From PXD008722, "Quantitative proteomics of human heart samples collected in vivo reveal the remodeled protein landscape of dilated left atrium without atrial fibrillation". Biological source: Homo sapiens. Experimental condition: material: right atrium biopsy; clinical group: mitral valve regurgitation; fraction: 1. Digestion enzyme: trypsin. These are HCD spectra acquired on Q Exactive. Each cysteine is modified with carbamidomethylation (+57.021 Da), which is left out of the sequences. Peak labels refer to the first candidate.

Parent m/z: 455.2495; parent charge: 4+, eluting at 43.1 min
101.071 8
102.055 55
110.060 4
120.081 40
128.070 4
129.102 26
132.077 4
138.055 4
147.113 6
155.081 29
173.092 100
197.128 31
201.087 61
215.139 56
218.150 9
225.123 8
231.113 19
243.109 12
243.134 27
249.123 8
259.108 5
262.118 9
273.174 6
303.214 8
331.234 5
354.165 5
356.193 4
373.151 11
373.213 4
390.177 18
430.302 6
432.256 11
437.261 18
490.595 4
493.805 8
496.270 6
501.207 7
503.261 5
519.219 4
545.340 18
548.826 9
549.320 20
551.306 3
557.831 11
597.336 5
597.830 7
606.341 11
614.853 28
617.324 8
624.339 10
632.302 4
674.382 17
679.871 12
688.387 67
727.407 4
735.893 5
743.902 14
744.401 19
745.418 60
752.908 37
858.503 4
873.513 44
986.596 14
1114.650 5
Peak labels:
147.11	y1
303.21	y2
432.26	y3
545.34	y4
273.17	y4 2+
674.38	y5
745.42	y6
373.21	y6 2+
873.51	y7
437.26	y7 2+
986.60	y8
493.81	y8 2+
1114.65	y9
557.83	y9 2+
614.85	y10 2+
688.39	y11 2+
752.91	y12 2+
201.09	b2
129.10	y1-H2O
727.41	y6-H2O
548.83	y9-H2O 2+
549.32	y9-NH3 2+
606.34	y10-NH3 2+
679.87	y11-NH3 2+
743.90	y12-H2O 2+
744.40	y12-NH3 2+
173.09	a2
215.14	internal Q(deam)L-CO
243.11	internal NQ
243.13	internal Q(deam)L
262.12	internal FN
356.19	internal NQI
390.18	internal FNQ
503.26	internal FNQI
519.22	internal EFNQ
101.07	immonium Q
102.06	immonium E
120.08	immonium F
Leading candidate: AQ(deam)LEFNQIKAEIERK
Conf.: very strong
Modified residues: deamidation on Q2
Molecular formula: C80H132N22O26
Theoretical neutral mass: 1816.9683 Da
Error: +0.3 ppm
Backbone bonds with an ion: 13 of 14
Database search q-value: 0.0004